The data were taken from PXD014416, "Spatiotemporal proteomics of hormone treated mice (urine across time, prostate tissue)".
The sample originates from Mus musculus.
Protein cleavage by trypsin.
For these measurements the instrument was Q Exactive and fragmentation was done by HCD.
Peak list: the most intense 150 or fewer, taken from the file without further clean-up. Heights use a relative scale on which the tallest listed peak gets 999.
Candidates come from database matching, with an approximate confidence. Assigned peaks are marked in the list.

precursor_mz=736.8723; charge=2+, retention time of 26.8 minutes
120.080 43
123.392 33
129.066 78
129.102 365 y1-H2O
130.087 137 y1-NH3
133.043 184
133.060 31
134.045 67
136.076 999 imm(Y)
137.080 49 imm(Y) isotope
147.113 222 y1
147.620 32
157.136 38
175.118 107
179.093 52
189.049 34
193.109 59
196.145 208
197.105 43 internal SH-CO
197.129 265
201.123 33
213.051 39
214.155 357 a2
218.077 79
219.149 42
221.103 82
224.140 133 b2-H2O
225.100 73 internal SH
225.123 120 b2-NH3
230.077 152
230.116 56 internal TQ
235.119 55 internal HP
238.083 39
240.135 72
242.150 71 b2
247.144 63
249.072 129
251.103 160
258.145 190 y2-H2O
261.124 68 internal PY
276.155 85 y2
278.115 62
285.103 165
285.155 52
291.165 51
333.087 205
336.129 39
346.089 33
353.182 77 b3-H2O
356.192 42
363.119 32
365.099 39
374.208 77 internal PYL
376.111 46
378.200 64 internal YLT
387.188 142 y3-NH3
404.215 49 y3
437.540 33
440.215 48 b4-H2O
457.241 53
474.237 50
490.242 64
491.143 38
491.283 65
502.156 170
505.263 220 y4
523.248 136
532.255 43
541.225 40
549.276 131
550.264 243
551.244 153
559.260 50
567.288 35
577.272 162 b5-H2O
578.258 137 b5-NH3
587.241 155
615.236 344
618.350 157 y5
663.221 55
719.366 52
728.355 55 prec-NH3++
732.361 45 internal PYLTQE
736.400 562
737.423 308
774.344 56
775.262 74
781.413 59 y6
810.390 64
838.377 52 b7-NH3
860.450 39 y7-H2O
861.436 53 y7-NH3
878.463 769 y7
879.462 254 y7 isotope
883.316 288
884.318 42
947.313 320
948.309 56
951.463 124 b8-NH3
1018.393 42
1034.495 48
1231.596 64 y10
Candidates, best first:
  QIESHPYLTQEK (confident)
Monoisotopic mass: 1471.7307 Da
Precursor mass error: -0.4 ppm
Intensity explained: 46%
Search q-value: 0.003
Protein match: Aldo-keto reductase family 1 member B7 (Akr1b7, P21300)
Termini: one end was not made by the enzyme
Order not shown by the fragments: Q1-I2, E3-H5